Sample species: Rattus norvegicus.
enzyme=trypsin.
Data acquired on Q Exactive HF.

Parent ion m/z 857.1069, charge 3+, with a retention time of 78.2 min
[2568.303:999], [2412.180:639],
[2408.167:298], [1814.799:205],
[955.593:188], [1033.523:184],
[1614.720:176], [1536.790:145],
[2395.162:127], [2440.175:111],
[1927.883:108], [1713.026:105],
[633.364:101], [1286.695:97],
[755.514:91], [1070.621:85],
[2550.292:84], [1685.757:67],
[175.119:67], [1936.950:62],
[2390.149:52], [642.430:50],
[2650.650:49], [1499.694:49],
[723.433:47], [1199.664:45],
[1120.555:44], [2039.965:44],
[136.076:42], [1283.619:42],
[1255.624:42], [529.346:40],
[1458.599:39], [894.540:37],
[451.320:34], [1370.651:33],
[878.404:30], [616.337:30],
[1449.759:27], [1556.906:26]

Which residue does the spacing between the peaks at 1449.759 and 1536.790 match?
Gap of 87.031 observed, consistent with residue mass 87.032 for serine (S).

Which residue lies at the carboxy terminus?
The residue is arginine (R).

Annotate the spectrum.
175.119 (y(1) +R), 529.346 (y(4) +LQI), 642.430 (y(5) +L), 755.514 (y(6) +L), 955.593 (y(8) +AE), 1070.621 (y(9) +D), 1199.664 (y(10) +E), 1286.695 (y(11) +S), 1449.759 (y(12) +Y), 1536.790 (y(13) +S), 1936.950 (y(17)), 633.364 (b(3) +[+304.2071]-GRD), 1033.523 (b(7)), 1120.555 (b(8) +S), 1283.619 (b(9) +Y), 1370.651 (b(10) +S), 1499.694 (b(11) +E), 1614.720 (b(12) +D), 1685.757 (b(13) +A), 1814.799 (b(14) +E), 1927.883 (b(15) +L), 616.337 (b(3)-NH3), 1255.624 (a(9)), 136.076 (Y immonium)

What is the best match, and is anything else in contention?
1) [+304.2071]-GRDPTSDSYSEDAELLLQIR (99%)

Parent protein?
SUMO-activating enzyme subunit 1 (Sae1, Q6AXQ0), residues 257 to 276.

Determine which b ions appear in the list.
b3, b7, b8, b9, b10, b11, b12, b13, b14 and b15.

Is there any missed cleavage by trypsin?
The missed-cleavage count is 1, with no cut after R2.